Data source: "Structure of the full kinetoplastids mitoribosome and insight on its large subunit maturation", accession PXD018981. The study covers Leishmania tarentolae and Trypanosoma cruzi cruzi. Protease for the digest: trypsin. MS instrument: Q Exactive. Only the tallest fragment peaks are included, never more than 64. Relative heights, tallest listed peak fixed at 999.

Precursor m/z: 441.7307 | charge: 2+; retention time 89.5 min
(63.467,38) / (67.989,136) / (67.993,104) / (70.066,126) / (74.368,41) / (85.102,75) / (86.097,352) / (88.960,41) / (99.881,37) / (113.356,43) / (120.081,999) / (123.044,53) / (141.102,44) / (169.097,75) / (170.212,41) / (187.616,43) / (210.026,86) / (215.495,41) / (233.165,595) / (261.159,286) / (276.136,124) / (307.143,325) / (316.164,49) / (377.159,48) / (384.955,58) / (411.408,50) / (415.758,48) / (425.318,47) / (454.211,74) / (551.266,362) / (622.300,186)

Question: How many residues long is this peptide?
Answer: Residues: 7.

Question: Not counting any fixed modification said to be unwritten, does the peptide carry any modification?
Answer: Reportable modification: yes; carbamidomethylation on C6.

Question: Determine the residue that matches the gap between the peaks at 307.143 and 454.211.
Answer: The spacing of 147.068 matches phenylalanine (F), whose residue mass is 147.068.

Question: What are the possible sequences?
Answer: FLAPFC[Carbamidomethyl]K
Est. probability: 95%

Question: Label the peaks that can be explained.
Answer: {"y2": 307.143, "y3": 454.211, "y4": 551.266, "y4++": 276.136, "y5": 622.300, "b2": 261.159, "a2": 233.165, "internal AP-CO": 141.102, "internal AP": 169.097, "internal APF": 316.164, "imm. P": 70.066, "imm. L/I": 86.097, "imm. F": 120.081}